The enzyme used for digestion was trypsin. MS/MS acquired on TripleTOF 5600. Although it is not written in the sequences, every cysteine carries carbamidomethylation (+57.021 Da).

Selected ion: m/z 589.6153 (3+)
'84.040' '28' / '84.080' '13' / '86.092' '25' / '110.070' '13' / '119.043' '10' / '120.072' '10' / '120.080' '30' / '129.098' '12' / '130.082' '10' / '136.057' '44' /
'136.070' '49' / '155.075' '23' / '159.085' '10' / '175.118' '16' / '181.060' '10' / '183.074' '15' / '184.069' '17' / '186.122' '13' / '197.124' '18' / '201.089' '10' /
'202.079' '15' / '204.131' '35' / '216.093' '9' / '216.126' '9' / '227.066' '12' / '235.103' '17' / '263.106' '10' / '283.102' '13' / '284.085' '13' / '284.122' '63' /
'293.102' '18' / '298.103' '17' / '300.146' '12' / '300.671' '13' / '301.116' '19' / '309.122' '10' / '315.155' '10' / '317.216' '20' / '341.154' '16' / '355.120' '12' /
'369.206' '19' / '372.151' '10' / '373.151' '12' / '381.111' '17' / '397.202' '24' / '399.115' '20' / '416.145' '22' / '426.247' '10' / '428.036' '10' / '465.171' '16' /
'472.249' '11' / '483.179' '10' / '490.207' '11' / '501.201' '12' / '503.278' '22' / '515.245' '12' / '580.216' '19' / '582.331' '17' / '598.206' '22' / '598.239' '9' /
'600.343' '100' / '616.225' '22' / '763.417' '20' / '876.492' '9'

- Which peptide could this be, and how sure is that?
  EADGQDFQLYPGELGK 0.99

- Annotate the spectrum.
  84.08 is K-NH3 immonium, 120.08 is F immonium, 183.07 is b2-H2O, 201.09 is b2, 204.13 is y2, 298.10 is b3-H2O, 300.67 is y6 2+, 301.12 is internal-DGQ, 317.22 is y3, 355.12 is b4-H2O, 372.15 is internal-ADGQ, 416.15 is internal-DGQD, 483.18 is b5-H2O, 501.20 is b5, 503.28 is y5, 582.33 is y6-H2O, 598.21 is b6-H2O, 600.34 is y6, 616.23 is b6, 763.42 is y7, 876.49 is y8